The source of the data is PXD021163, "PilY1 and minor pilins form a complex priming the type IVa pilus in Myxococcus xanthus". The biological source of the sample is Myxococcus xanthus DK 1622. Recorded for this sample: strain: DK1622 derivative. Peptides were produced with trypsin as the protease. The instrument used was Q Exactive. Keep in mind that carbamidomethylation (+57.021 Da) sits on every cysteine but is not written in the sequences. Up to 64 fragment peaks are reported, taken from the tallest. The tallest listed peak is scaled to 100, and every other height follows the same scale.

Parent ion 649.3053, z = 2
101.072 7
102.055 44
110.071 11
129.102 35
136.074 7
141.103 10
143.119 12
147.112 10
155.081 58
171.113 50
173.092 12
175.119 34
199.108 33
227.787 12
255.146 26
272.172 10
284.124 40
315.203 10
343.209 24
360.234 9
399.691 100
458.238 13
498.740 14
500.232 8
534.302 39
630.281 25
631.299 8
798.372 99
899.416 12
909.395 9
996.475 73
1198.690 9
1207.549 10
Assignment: ATEPTPAGDDAPR (85%)
PTMs: none | Precursor mass error: +1.1 ppm | Matched intensity: 77% | Neutral mass: 1296.596 Da | Order not fixed by the main ion series: A1-T2, P6-A7, G8-D9
Marked peaks: imm. E at 102.055, b_2-H2O+ at 155.081, int. PT-CO at 171.113, b_2+ at 173.092, y_1+ at 175.119, int. PT at 199.108, y_2-NH3+ at 255.146, y_2+ at 272.172, b_3-H2O+ at 284.124, y_3+ at 343.209, y_8++ at 399.691, y_4+ at 458.238, y_10++ at 498.740, b_5+ at 500.232, y_6+ at 630.281, y_8+ at 798.372, y_9+ at 899.416, y_10+ at 996.475